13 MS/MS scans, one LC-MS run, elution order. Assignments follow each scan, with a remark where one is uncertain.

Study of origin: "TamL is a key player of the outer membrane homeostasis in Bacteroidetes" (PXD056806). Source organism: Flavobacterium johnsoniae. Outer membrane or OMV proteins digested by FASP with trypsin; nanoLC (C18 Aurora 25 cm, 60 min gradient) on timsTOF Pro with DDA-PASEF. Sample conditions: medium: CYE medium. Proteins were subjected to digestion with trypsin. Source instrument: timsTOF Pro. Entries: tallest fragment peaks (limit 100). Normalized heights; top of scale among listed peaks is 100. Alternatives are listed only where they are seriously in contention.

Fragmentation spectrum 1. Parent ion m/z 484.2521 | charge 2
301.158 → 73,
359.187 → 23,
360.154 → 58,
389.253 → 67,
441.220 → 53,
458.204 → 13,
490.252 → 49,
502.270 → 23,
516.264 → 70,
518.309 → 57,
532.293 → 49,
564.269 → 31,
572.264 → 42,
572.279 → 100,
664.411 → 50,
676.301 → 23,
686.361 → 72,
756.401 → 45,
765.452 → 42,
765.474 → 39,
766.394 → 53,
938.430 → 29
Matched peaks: 572.279 y5+, 756.401 y7+, 458.204 y4-NH3+
Ranking:
1) NPALPDGQR, probability 0.90

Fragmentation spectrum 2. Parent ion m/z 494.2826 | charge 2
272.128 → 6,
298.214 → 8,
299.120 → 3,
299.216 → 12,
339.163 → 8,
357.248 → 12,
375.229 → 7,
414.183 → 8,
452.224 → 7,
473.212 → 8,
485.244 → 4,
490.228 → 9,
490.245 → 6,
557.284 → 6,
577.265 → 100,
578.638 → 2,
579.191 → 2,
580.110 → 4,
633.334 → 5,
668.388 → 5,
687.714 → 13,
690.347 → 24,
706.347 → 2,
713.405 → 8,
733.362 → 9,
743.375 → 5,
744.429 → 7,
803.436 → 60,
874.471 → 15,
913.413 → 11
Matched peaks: 490.245 y4+, 577.265 y5+, 690.347 y6+, 803.436 y7+, 874.471 y8+, 298.214 b3+, 473.212 y4-NH3+
Ranking:
1) IALISSNNR, probability 0.99

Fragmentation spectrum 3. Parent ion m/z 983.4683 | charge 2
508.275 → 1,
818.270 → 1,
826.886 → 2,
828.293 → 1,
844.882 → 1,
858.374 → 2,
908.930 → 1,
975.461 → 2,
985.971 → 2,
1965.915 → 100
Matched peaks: 508.275 y4+, 858.374 b8+, 1965.915 p+
Ranking:
1) NSIGHGYEDEGVTVTYPK, probability 0.60

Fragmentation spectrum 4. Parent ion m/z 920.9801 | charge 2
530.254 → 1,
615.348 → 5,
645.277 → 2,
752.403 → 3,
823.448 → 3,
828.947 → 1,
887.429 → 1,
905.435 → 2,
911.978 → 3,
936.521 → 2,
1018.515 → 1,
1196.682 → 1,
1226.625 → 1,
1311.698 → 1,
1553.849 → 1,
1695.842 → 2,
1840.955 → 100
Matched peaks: 905.435 y8+, 1018.515 y9+, 936.521 b7+, 887.429 y8-H2O+, 752.403 y13-H2O++, 911.978 p-H2O++, 1840.955 p+
Ranking:
1) YRFREALGELM[Oxidation]NVAR, probability 0.60

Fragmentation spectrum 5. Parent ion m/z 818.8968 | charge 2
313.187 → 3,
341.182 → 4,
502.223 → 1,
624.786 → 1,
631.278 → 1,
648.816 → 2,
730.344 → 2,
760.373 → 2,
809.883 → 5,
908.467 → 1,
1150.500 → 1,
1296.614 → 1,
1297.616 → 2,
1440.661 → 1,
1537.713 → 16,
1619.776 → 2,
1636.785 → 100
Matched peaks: 760.373 y6+, 1296.614 y10+, 648.816 y10++, 1440.661 y12+, 1537.713 y13+, 341.182 b4+, 730.344 b7+, 313.187 a4+, 809.883 p-H2O++, 1636.785 p+
Ranking:
1) VPGSPYEFNQELEK, probability 0.90

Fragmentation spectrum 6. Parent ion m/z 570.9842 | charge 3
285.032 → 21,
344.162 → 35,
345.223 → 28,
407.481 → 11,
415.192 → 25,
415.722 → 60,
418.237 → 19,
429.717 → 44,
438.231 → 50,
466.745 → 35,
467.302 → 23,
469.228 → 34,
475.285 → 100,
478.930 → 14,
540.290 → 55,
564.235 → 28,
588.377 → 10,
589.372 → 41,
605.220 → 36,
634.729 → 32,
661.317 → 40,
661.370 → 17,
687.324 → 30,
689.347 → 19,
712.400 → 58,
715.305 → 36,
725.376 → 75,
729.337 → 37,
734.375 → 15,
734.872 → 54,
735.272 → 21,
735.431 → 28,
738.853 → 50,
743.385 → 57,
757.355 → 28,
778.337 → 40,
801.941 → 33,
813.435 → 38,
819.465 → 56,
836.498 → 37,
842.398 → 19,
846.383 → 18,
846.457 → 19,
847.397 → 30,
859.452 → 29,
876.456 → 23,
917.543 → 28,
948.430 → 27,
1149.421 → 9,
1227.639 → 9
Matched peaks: 475.285 y4+, 588.377 y5+, 735.431 y6+, 836.498 y7+, 1227.639 y10+, 712.400 b6+, 438.231 b7++, 819.465 y7-NH3+, 734.375 y12-NH3++, 429.717 b7-NH3++
Ranking:
1) IIKENNYTFITLNK, probability 0.90

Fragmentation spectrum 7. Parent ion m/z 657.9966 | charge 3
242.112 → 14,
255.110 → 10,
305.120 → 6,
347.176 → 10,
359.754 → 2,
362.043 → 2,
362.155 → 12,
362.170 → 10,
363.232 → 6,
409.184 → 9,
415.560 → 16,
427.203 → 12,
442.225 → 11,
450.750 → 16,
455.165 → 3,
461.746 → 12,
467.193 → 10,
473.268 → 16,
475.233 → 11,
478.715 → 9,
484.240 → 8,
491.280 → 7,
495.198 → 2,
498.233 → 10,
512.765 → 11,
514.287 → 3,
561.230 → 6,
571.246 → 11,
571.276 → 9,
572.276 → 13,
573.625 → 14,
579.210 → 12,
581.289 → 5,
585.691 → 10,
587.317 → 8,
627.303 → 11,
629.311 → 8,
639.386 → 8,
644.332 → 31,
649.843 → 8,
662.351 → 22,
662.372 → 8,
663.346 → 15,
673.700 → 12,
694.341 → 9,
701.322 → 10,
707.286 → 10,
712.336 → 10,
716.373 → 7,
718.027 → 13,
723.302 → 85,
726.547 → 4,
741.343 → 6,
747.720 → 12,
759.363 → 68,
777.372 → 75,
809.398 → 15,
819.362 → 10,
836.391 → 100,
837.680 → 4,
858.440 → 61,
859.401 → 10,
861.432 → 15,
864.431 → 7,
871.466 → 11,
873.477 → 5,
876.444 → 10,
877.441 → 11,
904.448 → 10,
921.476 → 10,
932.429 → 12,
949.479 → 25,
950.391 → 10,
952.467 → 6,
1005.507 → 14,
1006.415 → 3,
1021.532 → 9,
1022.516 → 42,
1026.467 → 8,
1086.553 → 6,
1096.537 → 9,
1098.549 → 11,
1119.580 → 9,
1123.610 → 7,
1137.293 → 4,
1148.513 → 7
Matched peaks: 491.280 y5+, 662.351 y7+, 777.372 y8+, 876.444 y9+, 495.198 b4+, 723.302 b6+, 362.155 b6++, 836.391 b7+, 949.479 b8+, 475.233 b8++, 1096.537 b9+, 741.343 b13++, 473.268 y5-H2O+, 587.317 y6-H2O+, 644.332 y7-H2O+, 759.363 y8-H2O+, 858.440 y9-H2O+, 859.401 y9-NH3+, 1005.507 y10-H2O+, 1119.580 y11-NH3+, 819.362 b7-NH3+, 932.429 b8-NH3+, 904.448 b17-H2O++, 921.476 a8+, 362.170 internal FVD, 877.441 y9+ iso1
Ranking:
1) HQDNLDLLFVDGNTATAK, probability 0.90

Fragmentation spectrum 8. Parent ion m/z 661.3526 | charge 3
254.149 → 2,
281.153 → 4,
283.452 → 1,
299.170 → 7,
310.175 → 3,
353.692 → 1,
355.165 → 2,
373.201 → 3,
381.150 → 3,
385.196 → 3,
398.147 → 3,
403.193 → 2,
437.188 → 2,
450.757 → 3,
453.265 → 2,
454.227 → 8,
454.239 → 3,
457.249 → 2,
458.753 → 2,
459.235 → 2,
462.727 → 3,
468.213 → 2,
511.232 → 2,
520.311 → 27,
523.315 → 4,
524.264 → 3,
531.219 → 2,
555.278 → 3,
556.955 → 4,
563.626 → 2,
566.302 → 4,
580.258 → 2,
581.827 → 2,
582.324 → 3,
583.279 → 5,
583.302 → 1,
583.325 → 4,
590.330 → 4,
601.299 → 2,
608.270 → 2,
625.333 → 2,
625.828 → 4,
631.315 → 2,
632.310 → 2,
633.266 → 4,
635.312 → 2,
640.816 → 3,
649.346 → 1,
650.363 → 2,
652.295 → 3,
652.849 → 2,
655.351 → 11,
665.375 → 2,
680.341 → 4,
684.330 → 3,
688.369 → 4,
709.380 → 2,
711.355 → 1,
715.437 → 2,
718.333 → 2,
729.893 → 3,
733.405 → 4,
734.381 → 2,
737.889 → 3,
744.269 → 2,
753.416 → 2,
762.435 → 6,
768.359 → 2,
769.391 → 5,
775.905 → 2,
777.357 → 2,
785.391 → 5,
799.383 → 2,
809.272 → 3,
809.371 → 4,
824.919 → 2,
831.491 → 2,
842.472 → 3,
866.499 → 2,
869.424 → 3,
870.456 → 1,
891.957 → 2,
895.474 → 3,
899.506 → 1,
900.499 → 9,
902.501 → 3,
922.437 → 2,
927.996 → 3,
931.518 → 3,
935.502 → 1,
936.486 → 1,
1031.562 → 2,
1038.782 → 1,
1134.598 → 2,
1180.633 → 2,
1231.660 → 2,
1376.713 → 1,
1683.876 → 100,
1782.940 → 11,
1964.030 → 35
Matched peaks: 310.175 y2+, 520.311 y4+, 649.346 y5+, 762.435 y6+, 899.506 y7+, 566.302 y9++, 665.375 y11++, 729.893 y12++, 1683.876 y14+, 1782.940 y15+, 299.170 b3+, 785.391 y13-NH3++, 635.312 b6-H2O+, 734.381 b7-H2O+, 655.351 p-H2O+++, 454.227 internal VPQE, 511.232 internal MHIE
Ranking:
1) QAVPQEVVTMHIEPLYK, probability 0.99

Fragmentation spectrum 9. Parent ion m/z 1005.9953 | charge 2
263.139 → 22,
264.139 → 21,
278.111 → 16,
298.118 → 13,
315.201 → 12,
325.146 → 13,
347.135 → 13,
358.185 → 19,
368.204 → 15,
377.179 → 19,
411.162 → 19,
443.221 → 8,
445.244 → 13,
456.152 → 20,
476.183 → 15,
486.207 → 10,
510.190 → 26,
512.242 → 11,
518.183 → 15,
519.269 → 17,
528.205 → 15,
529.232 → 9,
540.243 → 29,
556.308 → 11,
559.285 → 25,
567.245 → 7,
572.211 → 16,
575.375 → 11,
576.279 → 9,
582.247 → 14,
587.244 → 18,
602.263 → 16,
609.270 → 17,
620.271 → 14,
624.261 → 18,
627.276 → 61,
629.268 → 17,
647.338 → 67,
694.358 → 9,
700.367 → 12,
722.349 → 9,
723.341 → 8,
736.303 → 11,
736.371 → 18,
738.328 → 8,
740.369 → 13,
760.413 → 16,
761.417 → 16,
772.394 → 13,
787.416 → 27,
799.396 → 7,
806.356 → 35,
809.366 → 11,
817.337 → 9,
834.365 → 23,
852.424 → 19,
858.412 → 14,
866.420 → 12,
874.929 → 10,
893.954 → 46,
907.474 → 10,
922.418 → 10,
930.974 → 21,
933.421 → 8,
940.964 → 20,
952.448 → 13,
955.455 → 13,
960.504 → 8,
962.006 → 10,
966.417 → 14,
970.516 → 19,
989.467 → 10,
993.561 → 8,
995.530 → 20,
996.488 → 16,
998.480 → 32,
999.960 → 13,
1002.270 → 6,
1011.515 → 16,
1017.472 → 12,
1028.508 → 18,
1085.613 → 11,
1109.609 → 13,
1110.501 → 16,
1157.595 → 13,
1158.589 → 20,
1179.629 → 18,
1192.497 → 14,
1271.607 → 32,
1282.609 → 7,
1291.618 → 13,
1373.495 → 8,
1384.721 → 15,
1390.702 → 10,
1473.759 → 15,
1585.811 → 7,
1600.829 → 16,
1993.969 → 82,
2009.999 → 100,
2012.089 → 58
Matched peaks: 519.269 y5+, 647.338 y6+, 760.413 y7+, 907.474 y8+, 1157.595 y10+, 1271.607 y11+, 1384.721 y12+, 736.371 y13++, 1585.811 y14+, 874.929 y15++, 263.139 b2+, 540.243 b4+, 627.276 b5+, 740.369 b6+, 1017.472 b8+, 315.201 y3-H2O+, 445.244 y8-H2O++, 866.420 y15-NH3++, 609.270 b5-H2O+, 722.349 b6-H2O+, 723.341 b6-NH3+, 989.467 a8+, 377.179 internal VYN
Ranking:
1) YVYNSINYSFIQDASVK, probability 0.99

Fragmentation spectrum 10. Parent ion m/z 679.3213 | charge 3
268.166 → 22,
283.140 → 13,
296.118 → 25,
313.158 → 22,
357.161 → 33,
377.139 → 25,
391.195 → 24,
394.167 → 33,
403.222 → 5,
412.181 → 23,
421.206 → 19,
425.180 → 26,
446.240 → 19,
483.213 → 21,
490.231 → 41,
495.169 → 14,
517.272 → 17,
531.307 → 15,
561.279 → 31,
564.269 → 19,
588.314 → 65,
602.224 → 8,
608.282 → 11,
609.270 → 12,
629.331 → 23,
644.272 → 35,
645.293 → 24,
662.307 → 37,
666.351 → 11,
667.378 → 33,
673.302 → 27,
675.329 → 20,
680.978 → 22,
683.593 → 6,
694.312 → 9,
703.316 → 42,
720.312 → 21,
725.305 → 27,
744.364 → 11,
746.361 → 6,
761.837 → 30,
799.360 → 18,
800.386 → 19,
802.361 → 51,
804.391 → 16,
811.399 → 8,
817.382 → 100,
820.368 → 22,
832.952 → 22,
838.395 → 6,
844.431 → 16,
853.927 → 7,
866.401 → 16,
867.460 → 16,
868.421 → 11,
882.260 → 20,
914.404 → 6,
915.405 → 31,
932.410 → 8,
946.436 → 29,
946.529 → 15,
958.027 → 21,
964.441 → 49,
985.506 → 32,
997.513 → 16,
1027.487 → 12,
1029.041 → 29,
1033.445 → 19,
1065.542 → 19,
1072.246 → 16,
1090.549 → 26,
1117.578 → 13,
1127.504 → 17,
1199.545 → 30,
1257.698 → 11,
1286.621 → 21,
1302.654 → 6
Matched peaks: 403.222 y3+, 517.272 y4+, 588.314 y5+, 817.382 y7+, 964.441 y8+, 1127.504 y9+, 564.269 y9++, 675.329 b6+, 838.395 b7+, 799.360 y7-H2O+, 946.436 y8-H2O+, 673.302 p-H2O+++, 425.180 internal YFN
Ranking:
1) STLPEFYAYFNDANDIR, probability 0.99

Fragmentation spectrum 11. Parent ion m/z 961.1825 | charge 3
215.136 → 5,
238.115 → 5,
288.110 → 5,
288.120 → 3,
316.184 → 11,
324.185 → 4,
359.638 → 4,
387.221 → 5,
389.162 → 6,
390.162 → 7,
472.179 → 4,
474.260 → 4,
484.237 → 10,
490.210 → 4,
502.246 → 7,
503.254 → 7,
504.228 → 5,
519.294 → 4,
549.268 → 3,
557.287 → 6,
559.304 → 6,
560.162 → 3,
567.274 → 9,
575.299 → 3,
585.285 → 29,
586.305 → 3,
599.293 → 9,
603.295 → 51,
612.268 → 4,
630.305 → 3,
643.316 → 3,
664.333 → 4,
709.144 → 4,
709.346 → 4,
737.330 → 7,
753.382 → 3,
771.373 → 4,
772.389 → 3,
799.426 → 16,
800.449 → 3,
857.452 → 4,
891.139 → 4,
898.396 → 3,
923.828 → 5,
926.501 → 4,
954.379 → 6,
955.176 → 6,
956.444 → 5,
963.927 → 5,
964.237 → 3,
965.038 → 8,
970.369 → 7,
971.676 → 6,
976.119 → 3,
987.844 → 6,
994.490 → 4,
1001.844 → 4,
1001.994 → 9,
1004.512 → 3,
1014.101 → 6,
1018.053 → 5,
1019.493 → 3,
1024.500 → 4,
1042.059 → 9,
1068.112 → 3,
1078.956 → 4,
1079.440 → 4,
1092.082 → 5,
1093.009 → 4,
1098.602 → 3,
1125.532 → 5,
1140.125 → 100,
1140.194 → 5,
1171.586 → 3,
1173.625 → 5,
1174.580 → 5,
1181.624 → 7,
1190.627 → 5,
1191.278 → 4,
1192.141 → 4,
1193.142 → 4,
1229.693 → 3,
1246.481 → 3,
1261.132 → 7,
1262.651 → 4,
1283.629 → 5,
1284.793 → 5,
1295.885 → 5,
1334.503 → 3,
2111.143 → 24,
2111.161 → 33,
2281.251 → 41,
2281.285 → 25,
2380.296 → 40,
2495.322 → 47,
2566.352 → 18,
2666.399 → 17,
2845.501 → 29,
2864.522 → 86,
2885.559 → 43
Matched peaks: 799.426 y8+, 1098.602 y10+, 2111.161 y19+, 1140.125 y21++, 2380.296 y22+, 1190.627 y22++, 2495.322 y23+, 2566.352 y24+, 215.136 b2+, 316.184 b3+, 387.221 b4+, 502.246 b5+, 603.295 b6+, 771.373 b8+, 1042.059 b19++, 1181.624 y22-H2O++, 484.237 b5-H2O+, 585.285 b6-H2O+, 753.382 b8-H2O+, 575.299 a6+, 955.176 p-H2O+++, 389.162 internal TTAD
Ranking:
1) ITTADTPAPYSPVLLKDWLPNAGDVVK, probability 0.90

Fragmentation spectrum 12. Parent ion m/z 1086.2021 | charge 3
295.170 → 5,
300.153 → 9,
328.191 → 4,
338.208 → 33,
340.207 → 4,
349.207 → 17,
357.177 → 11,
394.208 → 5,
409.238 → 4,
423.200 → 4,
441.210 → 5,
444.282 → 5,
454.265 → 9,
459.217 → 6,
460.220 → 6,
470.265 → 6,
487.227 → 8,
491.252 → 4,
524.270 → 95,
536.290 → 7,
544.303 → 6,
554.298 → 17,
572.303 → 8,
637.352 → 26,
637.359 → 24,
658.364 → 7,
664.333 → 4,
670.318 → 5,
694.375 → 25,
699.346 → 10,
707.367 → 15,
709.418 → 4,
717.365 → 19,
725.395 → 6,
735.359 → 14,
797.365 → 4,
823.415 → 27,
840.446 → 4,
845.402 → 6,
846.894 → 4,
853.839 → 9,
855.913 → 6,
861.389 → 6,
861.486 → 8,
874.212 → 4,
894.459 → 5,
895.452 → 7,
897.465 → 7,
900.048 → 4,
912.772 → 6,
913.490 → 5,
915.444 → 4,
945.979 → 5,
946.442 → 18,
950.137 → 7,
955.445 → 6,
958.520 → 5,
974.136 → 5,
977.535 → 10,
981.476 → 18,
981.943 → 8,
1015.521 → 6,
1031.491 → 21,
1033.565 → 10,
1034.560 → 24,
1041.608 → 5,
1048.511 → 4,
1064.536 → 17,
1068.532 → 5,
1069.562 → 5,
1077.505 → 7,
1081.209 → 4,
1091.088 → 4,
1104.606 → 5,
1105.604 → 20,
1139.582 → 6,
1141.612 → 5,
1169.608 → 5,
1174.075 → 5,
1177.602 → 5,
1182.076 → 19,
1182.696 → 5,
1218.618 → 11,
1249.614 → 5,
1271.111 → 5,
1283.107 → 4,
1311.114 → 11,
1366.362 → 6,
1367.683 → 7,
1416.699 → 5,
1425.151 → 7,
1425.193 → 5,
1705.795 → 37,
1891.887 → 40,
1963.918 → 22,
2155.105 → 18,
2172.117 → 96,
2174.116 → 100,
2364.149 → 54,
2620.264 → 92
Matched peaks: 725.395 y6+, 913.490 y8+, 1177.602 y10+, 1705.795 y15+, 1891.887 y16+, 946.442 y16++, 1031.491 y18++, 1182.076 y21++, 2620.264 y24+, 338.208 b3+, 409.238 b4+, 524.270 b5+, 637.352 b6+, 694.375 b7+, 823.415 b8+, 894.459 b9+, 981.476 b10+, 895.452 y8-H2O+, 1064.536 b11-H2O+, 300.153 internal IAD, 357.177 internal ADLG
Ranking:
1) [Gln->pyro-Glu]-QLIADLGEASTLVAWPNETSYTSTVEHVNK, probability 0.90
Another precursor seems to contribute: GATASALYGYLAGNGVLMITTK [z=2] - 349.207 y3+, 459.217 b6+, 572.303 b7+, 955.445 b10+, 1033.565 y10+, 1068.532 b11+, 1104.606 y11+

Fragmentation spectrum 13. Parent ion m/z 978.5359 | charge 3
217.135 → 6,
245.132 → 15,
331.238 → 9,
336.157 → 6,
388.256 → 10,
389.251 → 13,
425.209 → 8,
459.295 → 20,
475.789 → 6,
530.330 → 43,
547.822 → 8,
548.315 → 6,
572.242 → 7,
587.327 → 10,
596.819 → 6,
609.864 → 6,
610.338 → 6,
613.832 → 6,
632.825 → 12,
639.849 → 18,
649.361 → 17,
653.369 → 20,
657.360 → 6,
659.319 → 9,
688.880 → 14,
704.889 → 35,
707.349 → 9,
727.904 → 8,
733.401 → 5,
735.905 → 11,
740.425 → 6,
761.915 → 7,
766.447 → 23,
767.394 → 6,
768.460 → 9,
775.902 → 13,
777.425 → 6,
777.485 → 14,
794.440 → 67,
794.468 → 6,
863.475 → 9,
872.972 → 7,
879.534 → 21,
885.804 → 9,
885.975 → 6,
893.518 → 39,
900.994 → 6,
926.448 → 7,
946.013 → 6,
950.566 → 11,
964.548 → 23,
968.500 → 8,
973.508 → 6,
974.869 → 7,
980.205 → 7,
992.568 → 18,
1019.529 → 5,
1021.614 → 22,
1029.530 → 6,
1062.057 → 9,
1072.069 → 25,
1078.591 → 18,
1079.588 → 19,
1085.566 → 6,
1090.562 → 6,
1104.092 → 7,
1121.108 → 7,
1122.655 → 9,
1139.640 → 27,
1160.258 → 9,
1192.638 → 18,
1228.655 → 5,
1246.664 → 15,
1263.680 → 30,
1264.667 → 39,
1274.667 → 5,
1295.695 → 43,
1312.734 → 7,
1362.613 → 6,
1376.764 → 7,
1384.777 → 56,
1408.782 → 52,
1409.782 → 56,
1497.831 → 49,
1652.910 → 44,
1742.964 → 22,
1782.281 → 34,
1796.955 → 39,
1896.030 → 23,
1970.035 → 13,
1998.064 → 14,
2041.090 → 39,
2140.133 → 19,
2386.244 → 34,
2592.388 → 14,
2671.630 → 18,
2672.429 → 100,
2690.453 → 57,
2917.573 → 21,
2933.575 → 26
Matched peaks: 331.238 y3+, 388.256 y4+, 459.295 y5+, 530.330 y6+, 794.440 y8+, 893.518 y9+, 964.548 y10+, 1078.591 y11+, 1192.638 y12+, 596.819 y12++, 1263.680 y13+, 1376.764 y14+, 688.880 y14++, 775.902 y16++, 2592.388 y26+, 245.132 b2+, 653.369 b6+, 766.447 b7+, 879.534 b8+, 950.566 b9+, 1021.614 b10+, 1122.655 b11+, 1970.035 b19+, 2041.090 b20+, 2140.133 b21+, 777.425 y8-NH3+, 1246.664 y13-NH3+, 767.394 y16-NH3++, 1019.529 y21-NH3++, 2672.429 y27-NH3+, 1652.910 b16-H2O+, 2386.244 b23-H2O+, 217.135 a2+, 2933.575 p+, 336.157 internal TYA, 1079.588 y11+ iso1
Ranking:
1) MIPPLTIIAATNFSSIANNAVTYAAGLAK, probability 0.99